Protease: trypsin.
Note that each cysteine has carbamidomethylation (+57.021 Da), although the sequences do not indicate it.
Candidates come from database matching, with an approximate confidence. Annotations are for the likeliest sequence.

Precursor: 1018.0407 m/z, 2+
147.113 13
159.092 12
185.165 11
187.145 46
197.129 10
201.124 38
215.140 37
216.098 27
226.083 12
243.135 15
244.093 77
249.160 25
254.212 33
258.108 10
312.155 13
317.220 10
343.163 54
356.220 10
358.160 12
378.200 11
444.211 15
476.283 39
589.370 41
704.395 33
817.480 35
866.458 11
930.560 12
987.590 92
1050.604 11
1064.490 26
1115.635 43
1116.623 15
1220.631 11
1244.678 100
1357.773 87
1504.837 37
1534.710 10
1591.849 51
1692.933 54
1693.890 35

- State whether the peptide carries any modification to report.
  None to report.

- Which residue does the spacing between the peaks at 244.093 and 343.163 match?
  The match is valine (V): gap 99.070, residue mass 99.068.

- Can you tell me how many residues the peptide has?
  18 residues.

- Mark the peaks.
  476.283: y4+, 589.370: y5+ +L, 704.395: y6+ +D, 817.480: y7+ +L, 930.560: y8+ +L, 987.590: y9+ +G, 1115.635: y10+ +Q, 1244.678: y11+ +E, 1357.773: y12+ +I, 1504.837: y13+ +F, 1591.849: y14+ +S, 1692.933: y15+ +T, 244.093: b2+ +NE, 343.163: b3+ +V, 444.211: b4+ +T, 226.083: b2-H2O+, 216.098: a2+, 187.145: IT-CO internal, 197.129: IT-H2O internal, 201.124: VT internal, 215.140: IT internal, 243.135: IE internal, 258.108: EQ internal

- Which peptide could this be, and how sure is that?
  * NEVTSFIEQGLLDLSITR [99%]